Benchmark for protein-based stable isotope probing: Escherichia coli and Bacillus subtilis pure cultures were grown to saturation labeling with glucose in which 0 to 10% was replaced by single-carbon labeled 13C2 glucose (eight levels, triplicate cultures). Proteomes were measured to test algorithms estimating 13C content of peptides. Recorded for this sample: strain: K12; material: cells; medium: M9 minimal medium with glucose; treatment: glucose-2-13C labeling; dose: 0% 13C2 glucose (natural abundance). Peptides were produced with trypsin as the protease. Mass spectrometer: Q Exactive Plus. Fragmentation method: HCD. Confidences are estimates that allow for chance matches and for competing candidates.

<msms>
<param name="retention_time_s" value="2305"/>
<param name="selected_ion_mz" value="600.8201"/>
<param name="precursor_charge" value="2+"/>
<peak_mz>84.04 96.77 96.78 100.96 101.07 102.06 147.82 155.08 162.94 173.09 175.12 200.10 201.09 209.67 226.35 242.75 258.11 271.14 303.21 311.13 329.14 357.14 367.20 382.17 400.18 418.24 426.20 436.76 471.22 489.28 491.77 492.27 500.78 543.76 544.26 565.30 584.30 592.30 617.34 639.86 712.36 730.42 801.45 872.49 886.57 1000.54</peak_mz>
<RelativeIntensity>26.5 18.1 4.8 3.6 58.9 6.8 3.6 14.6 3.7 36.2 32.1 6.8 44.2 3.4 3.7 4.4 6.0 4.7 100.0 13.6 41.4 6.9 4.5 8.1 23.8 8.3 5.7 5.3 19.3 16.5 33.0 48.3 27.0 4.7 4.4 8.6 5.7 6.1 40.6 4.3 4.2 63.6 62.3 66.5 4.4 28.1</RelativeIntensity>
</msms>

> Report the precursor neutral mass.
That works out to 1199.626 Da: (m/z − 1.00728) × 2.

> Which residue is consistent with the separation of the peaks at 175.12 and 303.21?
Here the gap is 128.09, a match for lysine (K) with its residue mass of 128.09.

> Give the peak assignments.
- 175.12: y1+
- 303.21: y2+
- 418.24: y3+
- 489.28: y4+
- 617.34: y5+
- 730.42: y6+
- 801.45: y7+
- 872.49: y8+
- 436.76: y8++
- 1000.54: y9+
- 500.78: y9++
- 565.30: y10++
- 201.09: b2+
- 329.14: b3+
- 400.18: b4+
- 471.22: b5+
- 584.30: b6+
- 712.36: b7+
- 491.77: y9-H2O++
- 492.27: y9-NH3++
- 311.13: b3-H2O+
- 382.17: b4-H2O+
- 173.09: a2+
- 592.30: p-NH3++
- 200.10: int QA
- 258.11: int EQ
- 271.14: int QAA
- 84.04: immonium E-H2O
- 101.07: immonium Q
- 102.06: immonium E

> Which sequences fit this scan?
AEQAALQADKR
Probability correct: 99%
Alternatives: none

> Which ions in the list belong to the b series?
b2, b3, b4, b5, b6 and b7.

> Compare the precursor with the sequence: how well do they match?
Since the calculated m/z is 600.8202, the error works out to -0.2 ppm.

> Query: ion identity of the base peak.
m/z 303.21 is y2+: the last 2 residues (KR), charge 1+.